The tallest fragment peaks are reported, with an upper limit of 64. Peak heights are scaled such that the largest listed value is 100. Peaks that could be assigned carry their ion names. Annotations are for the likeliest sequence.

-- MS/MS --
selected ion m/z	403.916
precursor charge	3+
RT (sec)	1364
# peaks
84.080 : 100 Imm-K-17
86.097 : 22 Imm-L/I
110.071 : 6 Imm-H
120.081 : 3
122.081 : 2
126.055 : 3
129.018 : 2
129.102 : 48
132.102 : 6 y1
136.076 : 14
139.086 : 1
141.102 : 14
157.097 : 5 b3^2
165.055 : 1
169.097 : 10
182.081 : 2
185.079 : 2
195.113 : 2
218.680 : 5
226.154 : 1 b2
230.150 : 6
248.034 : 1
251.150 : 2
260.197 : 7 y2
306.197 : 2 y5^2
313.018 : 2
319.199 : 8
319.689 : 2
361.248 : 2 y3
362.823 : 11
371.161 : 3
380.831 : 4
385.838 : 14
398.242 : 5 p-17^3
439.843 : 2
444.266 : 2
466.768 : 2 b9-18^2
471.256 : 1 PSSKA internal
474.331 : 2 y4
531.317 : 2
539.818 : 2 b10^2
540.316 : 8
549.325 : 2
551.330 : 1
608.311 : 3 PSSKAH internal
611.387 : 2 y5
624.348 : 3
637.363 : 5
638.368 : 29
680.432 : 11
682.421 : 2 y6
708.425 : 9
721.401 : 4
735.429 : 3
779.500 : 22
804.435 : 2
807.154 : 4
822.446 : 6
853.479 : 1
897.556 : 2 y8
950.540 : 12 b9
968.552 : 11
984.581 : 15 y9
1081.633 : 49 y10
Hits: {"KPSSKAHLTKL": 0.99}
Mods: none
Formula: C54H96N16O15
Monoisotopic mass: 1208.7241 Da
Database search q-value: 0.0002
Neutral mass: 1208.726 Da

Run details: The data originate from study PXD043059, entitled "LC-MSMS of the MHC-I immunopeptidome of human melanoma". The analysed material came from Homo sapiens. Experimental condition: extract: MHC class I immunoprecipitated peptides. No enzymatic digestion preceded the measurement of these peptides. Data were collected on orbitrap.